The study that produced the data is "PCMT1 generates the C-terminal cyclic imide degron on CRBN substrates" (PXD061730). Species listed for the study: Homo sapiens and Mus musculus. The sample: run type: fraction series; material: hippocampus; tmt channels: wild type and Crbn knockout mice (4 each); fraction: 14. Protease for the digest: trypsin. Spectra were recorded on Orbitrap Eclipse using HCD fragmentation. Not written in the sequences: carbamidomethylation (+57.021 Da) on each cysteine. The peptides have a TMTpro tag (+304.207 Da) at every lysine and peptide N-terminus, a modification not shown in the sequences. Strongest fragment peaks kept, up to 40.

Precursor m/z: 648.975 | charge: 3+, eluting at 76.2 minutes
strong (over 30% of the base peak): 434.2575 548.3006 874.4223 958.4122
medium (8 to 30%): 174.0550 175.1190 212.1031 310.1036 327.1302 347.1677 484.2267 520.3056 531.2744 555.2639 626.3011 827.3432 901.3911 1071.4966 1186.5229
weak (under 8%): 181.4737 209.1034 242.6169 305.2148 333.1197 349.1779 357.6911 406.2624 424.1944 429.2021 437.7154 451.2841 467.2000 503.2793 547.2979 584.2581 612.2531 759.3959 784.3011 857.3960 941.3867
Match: ENPNDLGGW[Dioxidation]AAHGDR
Certainty: very likely
Modified residues: dioxidation on W9
Formula: C75[13C]7H122N24[15N]2O29
Calculated mass: 1943.9047 Da
Explained intensity: 84%
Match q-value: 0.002
Protein's organism: Mus musculus
Marked peaks:
m/z 175.12: y1
m/z 209.10: internal AH
m/z 212.10: internal NP
m/z 242.62: y4++
m/z 305.21: cleaved tag
m/z 327.13: internal PND
m/z 333.12: internal GGW[Dioxidation]
m/z 347.17: y3
m/z 406.26: a1
m/z 434.26: b1
m/z 467.20: y4-NH3
m/z 484.23: y4
m/z 520.31: a2
m/z 531.27: b2-NH3
m/z 548.30: b2
m/z 555.26: y5
m/z 626.30: y6
m/z 759.40: b4
m/z 827.34: y7-NH3
m/z 857.40: b5-NH3
m/z 874.42: b5
m/z 901.39: y8
m/z 941.39: y9-NH3
m/z 958.41: y9
m/z 1071.50: y10
m/z 1186.52: y11